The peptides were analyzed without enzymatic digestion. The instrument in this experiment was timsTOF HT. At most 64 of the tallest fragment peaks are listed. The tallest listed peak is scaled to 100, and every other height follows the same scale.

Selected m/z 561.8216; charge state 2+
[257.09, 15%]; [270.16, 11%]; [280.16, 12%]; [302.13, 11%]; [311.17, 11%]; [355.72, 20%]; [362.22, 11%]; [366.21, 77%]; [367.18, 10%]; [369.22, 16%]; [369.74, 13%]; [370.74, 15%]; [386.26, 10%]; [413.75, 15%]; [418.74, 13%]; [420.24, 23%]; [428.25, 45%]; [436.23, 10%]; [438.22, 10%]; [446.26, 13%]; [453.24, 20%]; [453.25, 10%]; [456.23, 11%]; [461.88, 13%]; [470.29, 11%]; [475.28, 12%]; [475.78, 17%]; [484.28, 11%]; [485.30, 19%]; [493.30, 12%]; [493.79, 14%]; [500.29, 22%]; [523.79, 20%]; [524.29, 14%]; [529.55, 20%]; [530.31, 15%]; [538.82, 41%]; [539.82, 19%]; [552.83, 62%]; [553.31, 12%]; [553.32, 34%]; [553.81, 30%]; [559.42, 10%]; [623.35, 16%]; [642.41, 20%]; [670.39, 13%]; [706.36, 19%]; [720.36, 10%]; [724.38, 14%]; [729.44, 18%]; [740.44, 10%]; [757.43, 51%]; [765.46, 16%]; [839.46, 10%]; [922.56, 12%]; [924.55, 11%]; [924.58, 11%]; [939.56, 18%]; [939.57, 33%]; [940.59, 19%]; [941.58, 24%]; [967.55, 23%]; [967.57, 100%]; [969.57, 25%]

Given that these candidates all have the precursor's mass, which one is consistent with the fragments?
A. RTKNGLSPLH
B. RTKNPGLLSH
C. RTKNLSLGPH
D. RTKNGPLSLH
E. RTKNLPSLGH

Answer: A
Ion types: b and y; matched: 9 for A, 5 for B, 5 for C, 5 for D and 6 for E.

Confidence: confident
Fragment matches: b5-H2O++ at 270.16; y3 at 366.21; b3-NH3 at 369.22; b3 at 386.26; b8-H2O++ at 418.74; y4 at 453.24; b9-H2O++ at 475.28; b9-NH3++ at 475.78; b9++ at 484.28; b4 at 500.29; p-H2O++ at 552.83; p-NH3++ at 553.31; y6 at 623.35; b6 at 670.39; y7-NH3 at 720.36; b7 at 757.43; a9 at 939.57; b9 at 967.57